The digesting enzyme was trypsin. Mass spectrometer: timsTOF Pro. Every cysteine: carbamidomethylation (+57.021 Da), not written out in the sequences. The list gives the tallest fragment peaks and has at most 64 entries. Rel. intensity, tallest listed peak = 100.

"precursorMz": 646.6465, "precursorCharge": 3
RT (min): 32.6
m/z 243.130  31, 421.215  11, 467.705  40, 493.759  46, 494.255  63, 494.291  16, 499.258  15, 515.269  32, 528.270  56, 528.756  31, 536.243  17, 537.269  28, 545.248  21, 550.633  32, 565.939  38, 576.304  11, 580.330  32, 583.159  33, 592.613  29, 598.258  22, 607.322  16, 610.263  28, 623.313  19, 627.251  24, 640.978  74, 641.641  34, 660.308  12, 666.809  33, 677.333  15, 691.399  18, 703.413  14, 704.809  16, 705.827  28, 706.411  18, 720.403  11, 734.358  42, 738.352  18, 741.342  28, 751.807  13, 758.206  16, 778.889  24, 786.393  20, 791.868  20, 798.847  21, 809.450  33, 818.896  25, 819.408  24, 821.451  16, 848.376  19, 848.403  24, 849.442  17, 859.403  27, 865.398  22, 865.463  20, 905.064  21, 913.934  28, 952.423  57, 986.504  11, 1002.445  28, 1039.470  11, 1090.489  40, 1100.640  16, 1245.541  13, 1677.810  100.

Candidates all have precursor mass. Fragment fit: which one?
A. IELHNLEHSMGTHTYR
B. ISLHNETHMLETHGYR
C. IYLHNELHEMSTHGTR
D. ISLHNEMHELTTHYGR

Chosen: A (IELHNLEHSMGTHTYR).

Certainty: confident, 99%
Annotation: b2 (243.13); y3-H2O (421.22); y8-H2O^2+ (467.71); b8^2+ (493.76); b9-H2O^2+ (528.27); b9-NH3^2+ (528.76); y9-H2O^2+ (536.24); b9^2+ (537.27); y9^2+ (545.25); y14^3+ (565.94); b5 (607.32); p-NH3^3+ (640.98); y5-NH3 (660.31); y5 (677.33); b6 (720.40); y6 (734.36); b13-H2O^2+ (741.34); y13^2+ (791.87); a7 (821.45); y7-NH3 (848.38); y14^2+ (848.40); b7 (849.44); y7 (865.40); y8 (952.42); b8 (986.50); y14-H2O (1677.81)